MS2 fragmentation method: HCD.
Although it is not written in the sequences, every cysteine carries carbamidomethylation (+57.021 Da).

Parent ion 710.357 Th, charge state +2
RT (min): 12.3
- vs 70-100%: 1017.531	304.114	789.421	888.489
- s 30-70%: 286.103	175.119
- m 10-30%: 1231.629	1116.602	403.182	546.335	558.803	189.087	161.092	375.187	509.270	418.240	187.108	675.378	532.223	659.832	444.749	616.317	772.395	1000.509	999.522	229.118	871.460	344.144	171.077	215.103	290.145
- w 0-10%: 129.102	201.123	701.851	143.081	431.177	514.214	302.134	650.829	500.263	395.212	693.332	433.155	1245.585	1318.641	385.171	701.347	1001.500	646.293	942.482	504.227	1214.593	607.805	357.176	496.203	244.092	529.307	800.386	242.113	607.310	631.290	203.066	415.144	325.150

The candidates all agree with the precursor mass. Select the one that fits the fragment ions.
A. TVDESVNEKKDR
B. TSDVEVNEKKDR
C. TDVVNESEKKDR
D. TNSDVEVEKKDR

B, which is TSDVEVNEKKDR.

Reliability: very high
Fragment assignments:
* 175.119 = y1+
* 290.145 = y2+
* 418.240 = y3+
* 546.335 = y4+
* 675.378 = y5+
* 789.421 = y6+
* 395.212 = y6++
* 888.489 = y7+
* 444.749 = y7++
* 1017.531 = y8+
* 509.270 = y8++
* 1116.602 = y9+
* 558.803 = y9++
* 1231.629 = y10+
* 616.317 = y10++
* 659.832 = y11++
* 189.087 = b2+
* 304.114 = b3+
* 403.182 = b4+
* 532.223 = b5+
* 631.290 = b6+
* 1245.585 = b11+
* 529.307 = y4-NH3+
* 772.395 = y6-NH3+
* 871.460 = y7-NH3+
* 999.522 = y8-H2O+
* 1000.509 = y8-NH3+
* 500.263 = y8-H2O++
* 1214.593 = y10-NH3+
* 607.310 = y10-H2O++
* 607.805 = y10-NH3++
* 650.829 = y11-H2O++
* 171.077 = b2-H2O+
* 286.103 = b3-H2O+
* 385.171 = b4-H2O+
* 514.214 = b5-H2O+
* 161.092 = a2+
* 375.187 = a4+
* 504.227 = a5+
* 701.347 = precursor-H2O++
* 187.108 = internal DV-CO
* 201.123 = internal VE-CO
* 203.066 = internal SD
* 215.103 = internal DV
* 229.118 = internal VE
* 244.092 = internal NE
* 302.134 = internal SDV
* 344.144 = internal DVE
* 431.177 = internal SDVE
* 701.851 = precursor-H2O++ 13C